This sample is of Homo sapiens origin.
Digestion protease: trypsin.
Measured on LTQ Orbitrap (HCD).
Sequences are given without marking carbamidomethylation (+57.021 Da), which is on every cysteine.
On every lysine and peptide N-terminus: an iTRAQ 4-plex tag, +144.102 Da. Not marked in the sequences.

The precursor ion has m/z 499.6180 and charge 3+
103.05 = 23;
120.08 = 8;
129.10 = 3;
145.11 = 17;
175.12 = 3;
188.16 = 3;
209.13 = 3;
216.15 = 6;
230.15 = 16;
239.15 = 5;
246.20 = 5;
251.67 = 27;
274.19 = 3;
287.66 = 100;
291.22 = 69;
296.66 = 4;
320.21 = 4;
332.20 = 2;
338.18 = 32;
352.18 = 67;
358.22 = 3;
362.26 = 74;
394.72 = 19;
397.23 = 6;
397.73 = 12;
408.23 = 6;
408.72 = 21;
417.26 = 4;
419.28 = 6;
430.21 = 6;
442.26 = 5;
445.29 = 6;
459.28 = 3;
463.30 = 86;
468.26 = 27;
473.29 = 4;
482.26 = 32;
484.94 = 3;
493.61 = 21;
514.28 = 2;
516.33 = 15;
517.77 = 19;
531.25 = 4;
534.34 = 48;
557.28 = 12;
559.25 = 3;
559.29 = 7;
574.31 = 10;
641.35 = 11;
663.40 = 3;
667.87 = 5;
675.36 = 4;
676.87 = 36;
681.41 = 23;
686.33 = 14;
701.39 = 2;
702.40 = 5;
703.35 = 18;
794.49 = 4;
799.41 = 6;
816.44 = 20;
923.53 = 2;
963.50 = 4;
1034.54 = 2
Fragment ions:
- 291.22: y(1) +K
- 362.26: y(2) +A
- 463.30: y(3) +T
- 534.34: y(4) +A
- 681.41: y(5) +F
- 794.49: y(6) +I
- 923.53: y(7) +E
- 641.35: y(10)^2 +SRD
- 216.15: b(1) +A
- 459.28: b(3) +SR
- 230.15: b(3)^2
- 574.31: b(4) +D
- 287.66: b(4)^2
- 703.35: b(5) +E
- 352.18: b(5)^2
- 816.44: b(6) +I
- 408.72: b(6)^2
- 963.50: b(7) +F
- 482.26: b(7)^2
- 1034.54: b(8) +A
- 517.77: b(8)^2
- 274.19: y(1)-17
- 445.29: y(3)-18
- 516.33: y(4)-18
- 663.40: y(5)-18
- 332.20: y(5)-18^2
- 442.26: b(3)-17
- 557.28: b(4)-17
- 686.33: b(5)-17
- 799.41: b(6)-17
- 559.29: b(9)-18^2
- 188.16: a(1)
- 675.36: a(5)
- 493.61: prec-18^3
- 120.08: F immonium
Proposed sequence: ASRDEIFATAK
Conf.: confident, 99%
Mods: only the fixed ones; Chemical formula: C60[13C]6H109N17[15N]2O20; Monoisotopic mass: 1495.8238 Da; Precursor mass error: +5.6 ppm; Bonds covered: 9 of 10; Observed mass: 1495.832 Da; Stretches of unproven order: S2-R3